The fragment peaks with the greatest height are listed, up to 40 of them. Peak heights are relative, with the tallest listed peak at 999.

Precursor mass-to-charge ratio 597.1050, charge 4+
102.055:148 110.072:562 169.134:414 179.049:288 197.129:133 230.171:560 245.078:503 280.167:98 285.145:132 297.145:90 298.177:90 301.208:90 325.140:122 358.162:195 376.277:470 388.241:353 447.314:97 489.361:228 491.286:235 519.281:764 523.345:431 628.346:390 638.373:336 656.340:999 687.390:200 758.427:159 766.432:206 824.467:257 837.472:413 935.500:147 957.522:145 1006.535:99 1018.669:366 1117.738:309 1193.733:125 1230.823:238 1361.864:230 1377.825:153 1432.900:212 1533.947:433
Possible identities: {"(tmt)-ASMHPVTAMLVGK(tmt)DLK(tmt)": 0.99}
PTMs: a TMT 6/10/11-plex tag on the N-terminus, a TMT 6/10/11-plex tag on K13 and a TMT 6/10/11-plex tag on K16 | Elemental formula: C98[13C]12H188N23[15N]3O27S2 | Theoretical neutral mass: 2384.3892 Da | Mass error: +0.7 ppm | Cleavages seen: 12 of 15 | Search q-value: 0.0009 | Protein: Leukotriene A-4 hydrolase (LTA4H, P09960) | Protein positions: 594-609 | Species: Homo sapiens | Neutral mass: 2384.391 Da | Order not fixed by the main ion series: P5-V6, G12-D14
Identified fragments: 656.34 (b4), 519.28 (b3), 110.07 (imm. H), 230.17 (cleaved tag), 376.28 (y1), 1533.95 (y10), 169.13 (int. PV-CO), 628.35 (a4), 1018.67 (y5), 388.24 (b2), 1117.74 (y6), 1230.82 (y7), 491.29 (a3), 1361.86 (y8), 489.36 (y2), 1432.90 (y9), 935.50 (b7-H2O), 197.13 (int. PV), 1006.54 (b8-H2O), 280.17 (int. PVT-H2O), 298.18 (int. PVT), 301.21 (b1)

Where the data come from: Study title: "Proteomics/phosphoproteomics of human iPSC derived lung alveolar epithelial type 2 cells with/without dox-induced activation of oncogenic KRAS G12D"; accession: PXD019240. Organism of origin: Homo sapiens. Experimental condition: strain: iPSC line with NKX2-1 GFP and SFTPC tdTomato reporters; material: iPSC-derived alveolar epithelial type 2 cells; genotype: doxycycline-inducible KRAS G12D in AAVS1; extract: whole proteome; tmt mix: doxycycline vs vehicle. Proteins were subjected to digestion with trypsin. Acquired on Q Exactive HF-X. Fragment peaks have been charge-reduced to 1+ wherever their charge could be determined.